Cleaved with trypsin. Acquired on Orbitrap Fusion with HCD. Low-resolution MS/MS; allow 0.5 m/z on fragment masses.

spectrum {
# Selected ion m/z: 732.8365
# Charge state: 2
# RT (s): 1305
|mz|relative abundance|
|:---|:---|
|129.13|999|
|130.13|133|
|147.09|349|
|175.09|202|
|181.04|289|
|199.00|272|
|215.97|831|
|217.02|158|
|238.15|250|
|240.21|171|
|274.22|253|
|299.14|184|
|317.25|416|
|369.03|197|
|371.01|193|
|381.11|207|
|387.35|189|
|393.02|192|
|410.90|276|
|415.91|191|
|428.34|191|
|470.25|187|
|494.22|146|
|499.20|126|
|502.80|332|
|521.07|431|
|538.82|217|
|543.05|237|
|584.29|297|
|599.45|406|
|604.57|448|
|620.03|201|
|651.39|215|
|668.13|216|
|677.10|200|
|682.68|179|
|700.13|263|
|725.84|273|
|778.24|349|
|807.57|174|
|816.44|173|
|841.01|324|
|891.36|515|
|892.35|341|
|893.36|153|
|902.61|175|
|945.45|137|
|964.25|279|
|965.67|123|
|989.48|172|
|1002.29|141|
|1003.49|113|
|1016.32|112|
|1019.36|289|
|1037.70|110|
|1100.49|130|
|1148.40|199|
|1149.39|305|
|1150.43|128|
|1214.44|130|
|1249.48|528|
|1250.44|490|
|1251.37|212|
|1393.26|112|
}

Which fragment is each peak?
147.09 y(1), 521.07 y(4), 778.24 y(6), 891.36 y(7), 1019.36 y(8), 1148.40 y(9), 1249.48 y(10), 215.97 b(2), 317.25 b(3), 199.00 b(2)-NH3, 299.14 b(3)-H2O, 892.35 y(7) iso1, 1250.44 y(10) iso1

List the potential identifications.
1. SQTEQLQEEMNK	99%

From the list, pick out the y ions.
y1, y4, y6, y7, y8, y9 and y10.

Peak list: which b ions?
b2 and b3.

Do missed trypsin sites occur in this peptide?
Count: 0.

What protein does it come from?
Origin recognition complex subunit 3 (orc3l, Q7ZTR4), residues 56 to 67 (shared; other genes: 1).